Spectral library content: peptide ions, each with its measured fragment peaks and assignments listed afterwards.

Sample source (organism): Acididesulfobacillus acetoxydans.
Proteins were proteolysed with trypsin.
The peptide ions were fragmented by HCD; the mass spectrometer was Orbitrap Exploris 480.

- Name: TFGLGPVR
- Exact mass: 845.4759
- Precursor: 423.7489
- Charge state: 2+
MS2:
MZ=101.072|INT=86
MZ=102.056|INT=73
MZ=104.054|INT=82
MZ=110.072|INT=162
MZ=112.089|INT=52 Imm-R-NH3
MZ=113.072|INT=111
MZ=115.088|INT=96
MZ=120.081|INT=240 Imm-F
MZ=129.103|INT=255
MZ=130.066|INT=77
MZ=136.076|INT=80
MZ=147.114|INT=89
MZ=161.075|INT=53
MZ=173.130|INT=140
MZ=175.120|INT=291 y1
MZ=177.105|INT=52
MZ=185.094|INT=45
MZ=199.182|INT=110
MZ=201.125|INT=63
MZ=221.130|INT=792 a2
MZ=244.166|INT=49
MZ=249.125|INT=122 b2
MZ=306.148|INT=100 b3
MZ=322.190|INT=45
MZ=428.264|INT=294 y4
MZ=453.231|INT=102
MZ=474.742|INT=96
MZ=520.825|INT=48
MZ=530.335|INT=49
MZ=541.344|INT=103 y5
MZ=574.320|INT=63
MZ=581.321|INT=47
MZ=582.276|INT=116
MZ=583.279|INT=147
MZ=584.274|INT=52
MZ=586.361|INT=70
MZ=587.353|INT=52
MZ=598.369|INT=999 y6
MZ=687.414|INT=48
MZ=745.434|INT=56 y7
Estimated probability: 99%

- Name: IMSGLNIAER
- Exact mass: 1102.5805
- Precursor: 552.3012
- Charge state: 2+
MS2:
MZ=104.053|INT=53 Imm-M
MZ=110.072|INT=47
MZ=129.103|INT=249
MZ=147.114|INT=41
MZ=159.092|INT=179
MZ=169.134|INT=328
MZ=170.060|INT=32
MZ=175.120|INT=126 y1
MZ=185.093|INT=34
MZ=201.124|INT=242
MZ=217.138|INT=460 a2
MZ=226.155|INT=56
MZ=229.119|INT=50
MZ=245.133|INT=92 b2
MZ=246.157|INT=29
MZ=315.147|INT=35
MZ=317.195|INT=89
MZ=365.197|INT=53
MZ=375.200|INT=65 y3
MZ=399.167|INT=31
MZ=422.217|INT=69
MZ=430.282|INT=82
MZ=438.248|INT=45
MZ=488.287|INT=60 y4
MZ=543.300|INT=49 precursor-H2O^2
MZ=558.339|INT=152
MZ=602.327|INT=131 y5
MZ=625.344|INT=63
MZ=669.370|INT=83
MZ=686.399|INT=161
MZ=715.411|INT=58 y6
MZ=738.434|INT=44
MZ=746.398|INT=30
MZ=772.434|INT=163 y7
MZ=841.470|INT=35
MZ=859.468|INT=999 y8
MZ=872.476|INT=65
MZ=965.062|INT=45
MZ=972.506|INT=30 y9-H2O
MZ=990.510|INT=242 y9
Estimated probability: 99%

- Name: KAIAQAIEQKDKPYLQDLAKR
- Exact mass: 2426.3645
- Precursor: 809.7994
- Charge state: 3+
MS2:
MZ=129.103|INT=732
MZ=175.121|INT=319 y1
MZ=183.114|INT=148 b2-NH3
MZ=313.227|INT=207 b3
MZ=487.339|INT=269 y4
MZ=552.318|INT=261 y9^2
MZ=598.844|INT=136 b11^2
MZ=616.368|INT=289 y10^2
MZ=662.884|INT=476 b12^2
MZ=711.427|INT=122 b13^2
MZ=730.429|INT=162 y6
MZ=743.429|INT=175 y19^3
MZ=743.758|INT=318 y19^3+i
MZ=757.360|INT=184
MZ=767.772|INT=220
MZ=783.046|INT=424
MZ=792.505|INT=236
MZ=793.448|INT=186 y13-NH3^2
MZ=804.130|INT=503 precursor-NH3^3
MZ=843.506|INT=198 y7
MZ=866.478|INT=205 y14^2
MZ=923.026|INT=162 y15^2
MZ=923.525|INT=206 y15^2+i
MZ=924.009|INT=128
MZ=953.539|INT=124 b9
MZ=958.545|INT=256 y16^2
MZ=959.042|INT=352 y16^2+i
MZ=1014.069|INT=229 y17-NH3^2
MZ=1022.566|INT=363 y17^2
MZ=1023.083|INT=262
MZ=1058.100|INT=479 y18^2
MZ=1103.626|INT=999 y9
MZ=1114.646|INT=264 y19^2
MZ=1115.125|INT=413
MZ=1115.643|INT=283
MZ=1150.168|INT=258 y20^2
MZ=1150.644|INT=474
MZ=1151.679|INT=128
MZ=1196.690|INT=122 b11
MZ=1231.728|INT=141 y10
Estimated probability: 99%